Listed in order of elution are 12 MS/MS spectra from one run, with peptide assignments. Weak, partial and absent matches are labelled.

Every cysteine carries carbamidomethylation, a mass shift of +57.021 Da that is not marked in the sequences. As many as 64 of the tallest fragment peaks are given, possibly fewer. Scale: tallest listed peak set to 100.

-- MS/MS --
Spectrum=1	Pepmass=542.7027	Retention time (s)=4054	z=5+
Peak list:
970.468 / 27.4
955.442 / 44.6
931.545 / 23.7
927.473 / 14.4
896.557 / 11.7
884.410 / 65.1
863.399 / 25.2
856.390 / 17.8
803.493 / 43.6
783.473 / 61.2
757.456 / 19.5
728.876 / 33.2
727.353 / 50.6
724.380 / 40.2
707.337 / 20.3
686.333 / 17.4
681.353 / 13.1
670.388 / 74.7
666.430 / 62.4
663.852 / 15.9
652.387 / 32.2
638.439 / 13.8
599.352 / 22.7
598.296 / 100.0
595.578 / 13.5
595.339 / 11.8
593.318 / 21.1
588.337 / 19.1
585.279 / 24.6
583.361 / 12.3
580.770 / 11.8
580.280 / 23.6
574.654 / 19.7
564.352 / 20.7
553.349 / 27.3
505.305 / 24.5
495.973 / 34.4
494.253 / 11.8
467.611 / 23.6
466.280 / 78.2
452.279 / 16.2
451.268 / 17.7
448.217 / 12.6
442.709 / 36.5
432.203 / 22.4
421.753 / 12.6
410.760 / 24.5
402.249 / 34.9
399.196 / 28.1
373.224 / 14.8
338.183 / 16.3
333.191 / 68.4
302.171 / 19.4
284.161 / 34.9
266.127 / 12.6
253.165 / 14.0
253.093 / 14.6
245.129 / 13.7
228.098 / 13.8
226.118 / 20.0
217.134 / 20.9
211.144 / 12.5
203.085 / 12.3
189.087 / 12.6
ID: IRPSVIHQPFKPIPQGNLTHDWK isolated at M+1 [99%]
Residues the ladder does not order: I1-V5, P9-F10, P14-Q15, N17-L18, W22-K23
Peaks accounted for:
- y2, 333.191
- y3, 448.217
- y4, 585.279
- y5, 686.333
- y8, 970.468
- y10^2+, 598.296
- y10^3+, 399.196
- y15^3+, 593.318
- b5, 553.349
- b6, 666.430
- b7, 803.493
- b7^2+, 402.249
- b8, 931.545
- b8^2+, 466.280
- b10^2+, 588.337
- b11^2+, 652.387
- b12^3+, 467.611
- b13^2+, 757.456
- b13^3+, 505.305
- b16^3+, 599.352
- b2-NH3, 253.165
- a6, 638.439
- internal PI, 211.144
- internal PF-CO, 217.134
- internal QP, 226.118
- internal PF, 245.129
- internal HD, 253.093
- internal HQ, 266.127
- internal PSV, 284.161
- internal PFK, 373.224
- internal PFKPI, 583.361

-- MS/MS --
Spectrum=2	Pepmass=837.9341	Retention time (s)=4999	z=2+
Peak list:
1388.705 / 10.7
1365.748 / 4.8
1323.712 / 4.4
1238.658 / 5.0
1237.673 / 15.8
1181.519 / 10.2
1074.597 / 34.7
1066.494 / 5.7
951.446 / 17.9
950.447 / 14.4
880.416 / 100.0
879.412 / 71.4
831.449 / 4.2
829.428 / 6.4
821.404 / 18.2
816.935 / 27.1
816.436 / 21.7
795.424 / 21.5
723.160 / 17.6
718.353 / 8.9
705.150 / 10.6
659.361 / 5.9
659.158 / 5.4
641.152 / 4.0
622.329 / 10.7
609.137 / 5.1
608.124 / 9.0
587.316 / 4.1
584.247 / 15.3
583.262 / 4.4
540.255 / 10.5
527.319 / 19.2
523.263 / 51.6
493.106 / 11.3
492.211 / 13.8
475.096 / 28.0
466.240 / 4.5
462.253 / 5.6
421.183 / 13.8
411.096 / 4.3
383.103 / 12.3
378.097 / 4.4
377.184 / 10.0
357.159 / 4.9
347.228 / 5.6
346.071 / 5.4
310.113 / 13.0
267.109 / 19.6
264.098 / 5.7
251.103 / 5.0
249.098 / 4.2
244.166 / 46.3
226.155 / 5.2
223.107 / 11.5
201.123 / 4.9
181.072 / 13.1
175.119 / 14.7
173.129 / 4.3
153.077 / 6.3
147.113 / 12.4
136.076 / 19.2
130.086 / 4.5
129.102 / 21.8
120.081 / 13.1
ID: (carb)-HEKYPLNVYMLPK [85%]; alternatively another sequence or form [15%]
Residues the ladder does not order: P5-L11
Peaks accounted for:
- y1, 147.113
- y2, 244.166
- y9, 1074.597
- y10, 1237.673
- y11, 1365.748
- b1, 181.072
- b2, 310.113
- y1-H2O, 129.102
- y1-NH3, 130.086
- y2-H2O, 226.155
- b3-NH3, 421.183
- b4-H2O, 583.262
- b4-NH3, 584.247
- a1, 153.077
- parent-NH3^2+, 829.428
- internal NVY, 377.184
- internal PLNVY, 587.316
- internal PLNVYM, 718.353
- immonium Y, 136.076

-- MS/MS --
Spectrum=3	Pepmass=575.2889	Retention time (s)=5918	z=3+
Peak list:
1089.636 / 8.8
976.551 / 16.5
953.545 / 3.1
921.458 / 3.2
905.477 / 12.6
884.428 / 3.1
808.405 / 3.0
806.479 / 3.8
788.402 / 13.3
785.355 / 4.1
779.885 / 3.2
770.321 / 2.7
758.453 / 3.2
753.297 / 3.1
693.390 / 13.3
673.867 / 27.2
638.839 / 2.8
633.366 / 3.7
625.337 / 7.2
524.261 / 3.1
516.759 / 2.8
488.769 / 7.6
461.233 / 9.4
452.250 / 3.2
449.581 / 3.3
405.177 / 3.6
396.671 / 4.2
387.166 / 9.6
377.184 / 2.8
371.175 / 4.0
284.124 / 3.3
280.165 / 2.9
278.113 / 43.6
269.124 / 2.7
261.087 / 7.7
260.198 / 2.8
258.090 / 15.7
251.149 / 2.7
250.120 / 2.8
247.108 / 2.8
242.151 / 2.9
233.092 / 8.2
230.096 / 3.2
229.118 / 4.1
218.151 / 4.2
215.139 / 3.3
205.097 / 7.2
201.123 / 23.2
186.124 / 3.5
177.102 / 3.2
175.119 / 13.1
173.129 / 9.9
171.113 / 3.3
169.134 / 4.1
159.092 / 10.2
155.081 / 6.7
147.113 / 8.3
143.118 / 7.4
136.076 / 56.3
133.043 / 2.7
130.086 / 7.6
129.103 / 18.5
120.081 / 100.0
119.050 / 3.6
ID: FGNQADHFLGALSFAK isolated at M+1 [98%]
Residues the ladder does not order: N3-Q4, A5-H7, G10-L12, S13-F14
Peaks accounted for:
- y1, 147.113
- y2, 218.151
- y4, 452.250
- y7, 693.390
- y8, 806.479
- y9, 953.545
- y12^2+, 638.839
- y15^2+, 788.402
- b2, 205.097
- b7, 770.321
- y1-H2O, 129.103
- y1-NH3, 130.086
- y2-NH3, 201.123
- b7-NH3, 753.297
- a2, 177.102
- internal LGA, 242.151
- immonium F, 120.081

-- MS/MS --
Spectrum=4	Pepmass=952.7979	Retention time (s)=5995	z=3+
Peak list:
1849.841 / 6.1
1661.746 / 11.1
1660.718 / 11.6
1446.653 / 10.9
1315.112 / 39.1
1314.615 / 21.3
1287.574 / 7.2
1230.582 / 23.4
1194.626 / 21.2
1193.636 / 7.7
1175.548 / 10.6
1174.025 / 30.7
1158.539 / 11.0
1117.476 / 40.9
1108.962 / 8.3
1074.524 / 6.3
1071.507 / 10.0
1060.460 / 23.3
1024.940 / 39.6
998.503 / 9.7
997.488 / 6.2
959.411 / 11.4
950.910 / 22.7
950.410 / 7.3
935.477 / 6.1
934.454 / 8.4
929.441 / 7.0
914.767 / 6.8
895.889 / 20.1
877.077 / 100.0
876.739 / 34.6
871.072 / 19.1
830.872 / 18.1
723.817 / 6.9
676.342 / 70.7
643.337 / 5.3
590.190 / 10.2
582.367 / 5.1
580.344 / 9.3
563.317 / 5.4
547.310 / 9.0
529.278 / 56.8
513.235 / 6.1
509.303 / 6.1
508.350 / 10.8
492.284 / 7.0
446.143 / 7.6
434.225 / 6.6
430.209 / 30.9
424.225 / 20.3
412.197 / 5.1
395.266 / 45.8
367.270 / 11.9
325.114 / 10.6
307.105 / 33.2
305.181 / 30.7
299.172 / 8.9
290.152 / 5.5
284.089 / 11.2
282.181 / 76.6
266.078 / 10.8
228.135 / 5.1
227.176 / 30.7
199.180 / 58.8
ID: ILPALLNAMQESQGTESHEEELESAK isolated at M+2 [99%]
Residues the ladder does not order: P3-A4, Q10-E11, S12-T15, S24-K26
Peaks accounted for:
- y3, 305.181
- y4, 434.225
- y5, 547.310
- y6, 676.342
- y8, 934.454
- y9, 1071.507
- y10, 1158.539
- y11, 1287.574
- y15, 1660.718
- y15^2+, 830.872
- y17^2+, 959.411
- y18^2+, 1024.940
- y19^2+, 1060.460
- y20^2+, 1117.476
- y21^2+, 1174.025
- y22^2+, 1230.582
- y24^2+, 1314.615
- y24^3+, 876.739
- b2, 227.176
- b4, 395.266
- b5, 508.350
- y17-H2O^2+, 950.410
- y17-NH3^2+, 950.910
- y20-NH3^2+, 1108.962
- a2, 199.180
- a4, 367.270
- internal LN, 228.135
- internal LPA, 282.181
- internal LNA, 299.172
- internal LNAM, 430.209
- internal PALLNA, 580.344
- y24^3+ isotope, 877.077
- y24^2+ isotope, 1315.112

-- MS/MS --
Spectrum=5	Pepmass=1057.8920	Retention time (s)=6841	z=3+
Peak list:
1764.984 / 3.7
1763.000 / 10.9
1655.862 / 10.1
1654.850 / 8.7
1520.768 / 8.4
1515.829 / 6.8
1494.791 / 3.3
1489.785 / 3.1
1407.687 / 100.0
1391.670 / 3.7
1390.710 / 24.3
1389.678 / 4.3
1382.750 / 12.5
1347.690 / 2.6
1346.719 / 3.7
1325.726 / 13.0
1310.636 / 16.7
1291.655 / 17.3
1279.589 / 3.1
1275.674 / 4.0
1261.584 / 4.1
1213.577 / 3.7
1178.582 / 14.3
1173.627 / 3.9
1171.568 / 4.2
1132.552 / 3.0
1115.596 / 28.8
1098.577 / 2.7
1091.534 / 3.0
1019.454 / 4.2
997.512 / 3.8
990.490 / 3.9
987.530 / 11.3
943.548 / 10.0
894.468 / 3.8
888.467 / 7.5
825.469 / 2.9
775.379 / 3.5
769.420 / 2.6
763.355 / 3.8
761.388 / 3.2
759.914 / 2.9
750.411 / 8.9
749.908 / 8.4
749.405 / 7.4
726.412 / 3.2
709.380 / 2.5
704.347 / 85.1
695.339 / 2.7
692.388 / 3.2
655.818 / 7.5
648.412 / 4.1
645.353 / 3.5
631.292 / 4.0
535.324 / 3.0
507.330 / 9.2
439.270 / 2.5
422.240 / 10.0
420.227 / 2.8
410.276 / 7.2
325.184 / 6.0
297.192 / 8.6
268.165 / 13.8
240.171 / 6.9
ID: KMGLVDMLVQPLGPGLLPPSENTHQQLEK isolated at M+2 [90%]
Residues the ladder does not order: K1-M7, P11-L12, P14-L16, S20-E21, N22-H24, Q25-K29
Peaks accounted for:
- y5, 645.353
- y8, 997.512
- y10, 1213.577
- y11, 1310.636
- y11^2+, 655.818
- y12, 1407.687
- y12^2+, 704.347
- y13, 1520.768
- y16^2+, 894.468
- b7, 775.379
- b8, 888.467
- b9, 987.530
- b10, 1115.596
- b12, 1325.726
- b13, 1382.750
- b16^2+, 825.469
- b17, 1763.000
- y12-H2O, 1389.678
- y12-H2O^2+, 695.339
- b10-NH3, 1098.577
- b15-H2O^2+, 759.914
- internal PLG, 268.165
- internal VQP, 325.184
- internal PLGPG, 422.240
- internal PLGPGL, 535.324

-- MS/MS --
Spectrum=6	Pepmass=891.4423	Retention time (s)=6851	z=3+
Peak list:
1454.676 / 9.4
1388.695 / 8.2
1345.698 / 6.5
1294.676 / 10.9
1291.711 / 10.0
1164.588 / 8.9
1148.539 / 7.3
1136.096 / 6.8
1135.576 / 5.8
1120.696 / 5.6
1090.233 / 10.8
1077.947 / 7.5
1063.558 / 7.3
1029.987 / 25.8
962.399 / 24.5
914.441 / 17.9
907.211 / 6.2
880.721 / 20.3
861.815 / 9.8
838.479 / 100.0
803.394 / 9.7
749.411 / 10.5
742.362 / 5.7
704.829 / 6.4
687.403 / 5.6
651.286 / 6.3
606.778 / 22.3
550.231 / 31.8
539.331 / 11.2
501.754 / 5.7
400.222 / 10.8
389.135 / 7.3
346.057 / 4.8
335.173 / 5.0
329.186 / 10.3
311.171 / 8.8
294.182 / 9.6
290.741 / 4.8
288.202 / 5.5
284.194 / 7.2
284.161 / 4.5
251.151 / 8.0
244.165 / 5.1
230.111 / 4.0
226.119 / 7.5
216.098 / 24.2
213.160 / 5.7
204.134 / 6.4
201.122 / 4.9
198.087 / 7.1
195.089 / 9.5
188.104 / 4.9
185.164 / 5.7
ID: HGNEDYVFHLLTGYADPPAGVEIR isolated at M+2 [90%]
Residues the ladder does not order: H1-G2, N3-F8, T12-G13, Y14-D16, P17-E22, I23-R24
Peaks accounted for:
- y2, 288.202
- y8, 838.479
- y13, 1345.698
- b2, 195.089
- b8, 962.399
- b9^2+, 550.231
- b10^2+, 606.778
- b13^2+, 742.362
- y3-NH3, 400.222
- b12-H2O^2+, 704.829
- internal PAG, 226.119

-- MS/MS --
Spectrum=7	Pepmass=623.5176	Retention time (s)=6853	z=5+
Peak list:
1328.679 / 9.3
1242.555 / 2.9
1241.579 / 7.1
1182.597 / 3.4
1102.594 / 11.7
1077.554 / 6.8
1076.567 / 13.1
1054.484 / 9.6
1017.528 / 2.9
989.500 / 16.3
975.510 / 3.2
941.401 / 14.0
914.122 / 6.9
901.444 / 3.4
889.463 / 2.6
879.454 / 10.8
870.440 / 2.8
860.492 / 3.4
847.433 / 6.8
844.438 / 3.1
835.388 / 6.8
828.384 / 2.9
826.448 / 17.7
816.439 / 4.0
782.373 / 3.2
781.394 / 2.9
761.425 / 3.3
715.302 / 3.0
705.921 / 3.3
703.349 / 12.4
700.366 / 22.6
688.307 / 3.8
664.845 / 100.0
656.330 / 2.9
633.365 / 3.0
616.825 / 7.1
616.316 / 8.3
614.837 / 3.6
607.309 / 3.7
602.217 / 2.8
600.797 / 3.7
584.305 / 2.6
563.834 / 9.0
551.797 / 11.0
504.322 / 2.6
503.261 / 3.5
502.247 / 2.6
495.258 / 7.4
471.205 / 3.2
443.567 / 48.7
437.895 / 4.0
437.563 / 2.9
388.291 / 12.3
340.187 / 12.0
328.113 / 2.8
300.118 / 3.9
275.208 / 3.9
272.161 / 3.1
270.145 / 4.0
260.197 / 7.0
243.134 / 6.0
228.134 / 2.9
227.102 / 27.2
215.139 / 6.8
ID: ALSTEADFYDKLASSLAPEIYGHEDIKK isolated at M+2 [99%]
Residues the ladder does not order: A1-S3, T4-E5, A6-D7, Y9-K11, A13-L16, G22-D25
Peaks accounted for:
- y2, 275.208
- y3, 388.291
- y7, 826.448
- y8, 989.500
- y8^2+, 495.258
- y9, 1102.594
- y9^2+, 551.797
- y10^2+, 616.316
- y11, 1328.679
- y11^2+, 664.845
- y11^3+, 443.567
- y12^2+, 700.366
- y16^2+, 879.454
- b3, 272.161
- b5, 502.247
- b7, 688.307
- b8, 835.388
- b11, 1241.579
- y10-H2O^2+, 607.309
- y11-NH3^2+, 656.330
- y16-H2O^2+, 870.440
- internal EI-CO, 215.139
- internal PE, 227.102
- internal EI, 243.134
- internal PEI, 340.187

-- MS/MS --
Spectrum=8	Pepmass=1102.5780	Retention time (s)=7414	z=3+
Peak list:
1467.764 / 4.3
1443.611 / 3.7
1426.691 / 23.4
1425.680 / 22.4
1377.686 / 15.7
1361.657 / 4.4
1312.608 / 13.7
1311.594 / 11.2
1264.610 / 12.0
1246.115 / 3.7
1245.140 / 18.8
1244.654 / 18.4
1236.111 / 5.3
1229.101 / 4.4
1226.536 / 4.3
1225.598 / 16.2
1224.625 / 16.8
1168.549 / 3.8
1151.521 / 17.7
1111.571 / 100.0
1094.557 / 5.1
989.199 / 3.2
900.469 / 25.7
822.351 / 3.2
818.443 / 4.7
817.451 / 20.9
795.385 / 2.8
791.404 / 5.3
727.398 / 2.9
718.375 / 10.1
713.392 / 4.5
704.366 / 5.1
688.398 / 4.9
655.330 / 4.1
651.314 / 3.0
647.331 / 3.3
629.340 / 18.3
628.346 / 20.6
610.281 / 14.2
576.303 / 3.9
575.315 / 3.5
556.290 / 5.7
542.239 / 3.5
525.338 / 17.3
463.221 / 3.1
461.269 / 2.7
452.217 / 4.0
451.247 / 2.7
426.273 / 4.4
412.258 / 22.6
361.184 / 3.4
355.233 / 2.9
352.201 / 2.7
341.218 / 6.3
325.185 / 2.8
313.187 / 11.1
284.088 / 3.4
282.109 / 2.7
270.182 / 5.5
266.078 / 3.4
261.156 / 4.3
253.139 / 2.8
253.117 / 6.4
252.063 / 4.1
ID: AVVAAIYEPPQEGTPDSLELLPNPNLDTVNK isolated at M+1 [85%]; alternatively another sequence or form [15%]
Residues the ladder does not order: A1-V3, P9-L21, P22-N23, P24-L26, T28-V29, N30-K31
Peaks accounted for:
- y2, 261.156
- y4, 461.269
- y5, 576.303
- y8, 900.469
- y10, 1111.571
- y10^2+, 556.290
- y23^2+, 1244.654
- b3, 270.182
- b4, 341.218
- b5, 412.258
- b6, 525.338
- b7, 688.398
- b8, 817.451
- y10-NH3, 1094.557
- y23-NH3^2+, 1236.111
- internal LPN, 325.185
- internal VAAI, 355.233
- internal EPPQ, 452.217
- internal PPQEGT, 610.281
- internal PNPNLD, 651.314
- internal PDSLEL, 655.330

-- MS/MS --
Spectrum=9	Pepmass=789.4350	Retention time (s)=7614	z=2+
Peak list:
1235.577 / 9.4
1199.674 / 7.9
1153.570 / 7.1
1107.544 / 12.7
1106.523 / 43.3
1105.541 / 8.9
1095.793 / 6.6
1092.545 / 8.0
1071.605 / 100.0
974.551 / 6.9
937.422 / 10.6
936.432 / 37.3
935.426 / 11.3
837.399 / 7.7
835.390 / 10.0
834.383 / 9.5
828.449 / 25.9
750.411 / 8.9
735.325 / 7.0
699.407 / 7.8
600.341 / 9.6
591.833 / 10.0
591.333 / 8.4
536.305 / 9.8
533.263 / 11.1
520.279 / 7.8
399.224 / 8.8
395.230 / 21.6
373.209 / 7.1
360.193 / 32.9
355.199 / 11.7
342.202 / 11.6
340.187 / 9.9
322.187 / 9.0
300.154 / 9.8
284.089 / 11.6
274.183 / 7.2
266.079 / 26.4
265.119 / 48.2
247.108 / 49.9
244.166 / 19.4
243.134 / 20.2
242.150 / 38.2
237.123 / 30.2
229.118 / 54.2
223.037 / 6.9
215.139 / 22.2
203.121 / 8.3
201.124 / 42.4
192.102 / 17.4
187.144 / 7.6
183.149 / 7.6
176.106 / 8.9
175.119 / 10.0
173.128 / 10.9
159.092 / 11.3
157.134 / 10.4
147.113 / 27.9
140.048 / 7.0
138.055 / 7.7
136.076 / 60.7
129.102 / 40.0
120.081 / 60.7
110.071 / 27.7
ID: YTLQPLEFLVEPK isolated at M+1 [99%]
Residues the ladder does not order: Y1-T2, L6-V10
Peaks accounted for:
- y1, 147.113
- y2, 244.166
- y3, 373.209
- y8, 974.551
- y9, 1071.605
- y9^2+, 536.305
- y10, 1199.674
- y10^2+, 600.341
- b2, 265.119
- y1-H2O, 129.102
- y3-H2O, 355.199
- y10-H2O^2+, 591.333
- y10-NH3^2+, 591.833
- b2-H2O, 247.108
- b3-H2O, 360.193
- a2, 237.123
- internal TL-CO, 187.144
- internal VE-CO, 201.124
- internal TL, 215.139
- internal VE, 229.118
- internal LQ, 242.150
- internal LE, 243.134
- internal PLE, 340.187
- internal LVE, 342.202
- internal PLEFLV, 699.407
- immonium F, 120.081
- immonium Y, 136.076

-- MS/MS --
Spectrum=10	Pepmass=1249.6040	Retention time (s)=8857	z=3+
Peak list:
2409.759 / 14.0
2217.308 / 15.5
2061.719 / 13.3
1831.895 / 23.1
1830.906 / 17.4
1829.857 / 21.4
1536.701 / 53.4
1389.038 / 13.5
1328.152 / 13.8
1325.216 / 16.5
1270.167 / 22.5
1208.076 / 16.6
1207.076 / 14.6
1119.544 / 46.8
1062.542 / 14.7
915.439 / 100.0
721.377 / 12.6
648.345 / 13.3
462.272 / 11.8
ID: SN(deam)GLGPVLSGNTSFPVINCPPVSSGWGAEDVWSSLR isolated at M+2 [50%]; alternatively SNGLGPVLSGN(deam)TSFPVINCPPVSSGWGAEDVWSSLR isolated at M+2 [5%]; alternatively another sequence or form [45%]
Peaks accounted for (top candidate):
- y4, 462.272
- y5, 648.345
- y9, 1062.542
- y10, 1119.544
- y14, 1536.701
- y17, 1829.857
- y17^2+, 915.439
- y22^2+, 1207.076
- b8-H2O, 721.377

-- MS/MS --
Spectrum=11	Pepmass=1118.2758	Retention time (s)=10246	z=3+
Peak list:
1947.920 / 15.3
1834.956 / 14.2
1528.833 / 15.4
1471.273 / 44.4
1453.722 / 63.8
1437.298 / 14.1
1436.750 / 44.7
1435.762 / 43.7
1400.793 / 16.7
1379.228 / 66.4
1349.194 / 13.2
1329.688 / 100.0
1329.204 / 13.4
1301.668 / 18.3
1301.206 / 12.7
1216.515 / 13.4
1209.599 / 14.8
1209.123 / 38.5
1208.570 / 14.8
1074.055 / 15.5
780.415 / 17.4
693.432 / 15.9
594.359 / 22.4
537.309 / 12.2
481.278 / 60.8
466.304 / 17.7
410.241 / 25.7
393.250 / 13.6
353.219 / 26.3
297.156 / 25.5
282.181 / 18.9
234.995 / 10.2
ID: GAPAIAIVGALSLAAEIYSKPFASSEELAEFVK isolated at M+3 [90%]
Residues the ladder does not order: G1-A4, G9-K20, P21-F22, A23-L28, A29-E30, F31-K33
Peaks accounted for:
- y3, 393.250
- y11, 1209.599
- y13, 1453.722
- y25^2+, 1329.204
- b4, 297.156
- b5, 410.241
- b6, 481.278
- b7, 594.359
- b8, 693.432
- b28^2+, 1379.228
- internal PAI, 282.181
- internal APAI, 353.219
- internal PAIAI, 466.304

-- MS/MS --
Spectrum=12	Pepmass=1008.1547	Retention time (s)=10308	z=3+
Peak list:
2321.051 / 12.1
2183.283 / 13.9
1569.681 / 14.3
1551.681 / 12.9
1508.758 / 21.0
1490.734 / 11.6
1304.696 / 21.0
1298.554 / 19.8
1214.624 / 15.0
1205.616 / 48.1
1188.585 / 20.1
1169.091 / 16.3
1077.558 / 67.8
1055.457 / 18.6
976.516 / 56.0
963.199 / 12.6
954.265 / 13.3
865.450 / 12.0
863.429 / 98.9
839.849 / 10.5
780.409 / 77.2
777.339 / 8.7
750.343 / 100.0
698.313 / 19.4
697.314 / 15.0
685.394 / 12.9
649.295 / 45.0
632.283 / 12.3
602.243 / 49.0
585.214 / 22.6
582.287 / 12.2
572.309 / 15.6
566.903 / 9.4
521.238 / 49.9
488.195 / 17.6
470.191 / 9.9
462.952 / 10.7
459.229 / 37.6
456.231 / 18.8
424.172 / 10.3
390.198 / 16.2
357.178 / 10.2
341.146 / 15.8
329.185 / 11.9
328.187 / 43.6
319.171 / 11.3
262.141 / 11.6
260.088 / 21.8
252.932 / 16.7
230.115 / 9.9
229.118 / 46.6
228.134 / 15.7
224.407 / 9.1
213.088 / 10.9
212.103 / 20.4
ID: SGDVENPENLQDLTGFVQTLLTQMQDK isolated at M+2 [98%]
Residues the ladder does not order: S1-D3, V4-E5, P7-L10, Q11-D12, L13-T14, D26-K27
Peaks accounted for:
- y2, 262.141
- y3, 390.198
- y4, 521.238
- y5, 649.295
- y6, 750.343
- y7, 863.429
- y8, 976.516
- y9, 1077.558
- y10, 1205.616
- y11, 1304.696
- y13, 1508.758
- b3, 260.088
- b5, 488.195
- b6, 602.243
- b10, 1055.457
- b12, 1298.554
- b15, 1569.681
- y5-NH3, 632.283
- y10-NH3, 1188.585
- b4-H2O, 341.146
- b5-H2O, 470.191
- b6-NH3, 585.214
- b15-H2O, 1551.681
- internal NP, 212.103
- internal NL, 228.134
- internal VE, 229.118
- internal QT, 230.115
- internal ENL, 357.178
- internal PENLQ, 582.287
- internal PENLQD, 697.314
- internal PENLQD isotope, 698.313

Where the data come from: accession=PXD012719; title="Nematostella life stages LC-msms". Sample origin: Nematostella vectensis. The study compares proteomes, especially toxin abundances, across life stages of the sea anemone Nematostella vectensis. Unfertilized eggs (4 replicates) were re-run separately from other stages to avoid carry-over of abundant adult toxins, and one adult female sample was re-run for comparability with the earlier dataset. Enzymatic digestion was performed using trypsin. Run on Q Exactive, fragmented with HCD.